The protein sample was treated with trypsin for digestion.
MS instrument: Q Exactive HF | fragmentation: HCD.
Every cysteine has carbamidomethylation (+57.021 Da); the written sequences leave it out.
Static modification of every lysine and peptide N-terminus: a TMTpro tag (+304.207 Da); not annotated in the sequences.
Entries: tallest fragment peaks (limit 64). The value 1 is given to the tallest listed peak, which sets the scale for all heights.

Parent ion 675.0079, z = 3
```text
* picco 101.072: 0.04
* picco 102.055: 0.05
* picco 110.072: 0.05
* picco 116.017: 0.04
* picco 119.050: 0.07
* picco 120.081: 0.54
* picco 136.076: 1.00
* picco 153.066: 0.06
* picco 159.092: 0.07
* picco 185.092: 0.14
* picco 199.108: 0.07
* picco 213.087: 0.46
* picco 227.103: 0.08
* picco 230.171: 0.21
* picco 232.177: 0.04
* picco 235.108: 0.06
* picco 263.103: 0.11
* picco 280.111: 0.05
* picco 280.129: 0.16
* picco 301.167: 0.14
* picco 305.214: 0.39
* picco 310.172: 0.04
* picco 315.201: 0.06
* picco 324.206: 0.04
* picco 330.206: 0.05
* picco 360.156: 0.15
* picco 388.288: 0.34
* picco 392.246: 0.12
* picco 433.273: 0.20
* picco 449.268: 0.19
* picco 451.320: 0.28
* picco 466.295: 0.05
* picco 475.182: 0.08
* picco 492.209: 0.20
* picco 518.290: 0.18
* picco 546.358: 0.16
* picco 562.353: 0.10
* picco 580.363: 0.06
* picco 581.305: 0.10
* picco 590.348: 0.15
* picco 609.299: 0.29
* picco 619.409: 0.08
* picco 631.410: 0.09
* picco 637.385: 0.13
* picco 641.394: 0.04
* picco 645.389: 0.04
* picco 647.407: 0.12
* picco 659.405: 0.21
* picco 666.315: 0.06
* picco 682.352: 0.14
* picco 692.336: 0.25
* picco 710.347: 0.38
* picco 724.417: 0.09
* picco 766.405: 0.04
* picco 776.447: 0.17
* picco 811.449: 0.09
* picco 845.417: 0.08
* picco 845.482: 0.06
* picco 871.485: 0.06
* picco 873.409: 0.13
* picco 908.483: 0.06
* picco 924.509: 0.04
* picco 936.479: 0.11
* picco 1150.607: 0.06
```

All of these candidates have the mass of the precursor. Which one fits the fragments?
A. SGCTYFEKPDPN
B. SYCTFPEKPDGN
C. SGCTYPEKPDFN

Option C: SGCTYPEKPDFN.

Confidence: 0.99
Annotated peaks: 102.055 immonium E | 120.081 immonium F | 136.076 immonium Y | 185.092 PD-CO internal | 199.108 PE-CO internal | 213.087 PD internal | 227.103 PE internal | 263.103 y2-NH3 | 280.129 y2 | 305.214 whole tag | 360.156 PDF internal | 392.246 b1 | 449.268 b2 | 475.182 y4-NH3 | 492.209 y4 | 562.353 EK internal | 581.305 a3 | 609.299 b3 | 641.394 PEK-H2O internal | 645.389 KPD internal | 659.405 PEK internal | 682.352 a4 | 692.336 b4-H2O | 710.347 b4 | 766.405 b8++ | 845.417 a5 | 871.485 PEKPD internal | 873.409 b5 | 924.509 y5 | 1150.607 y7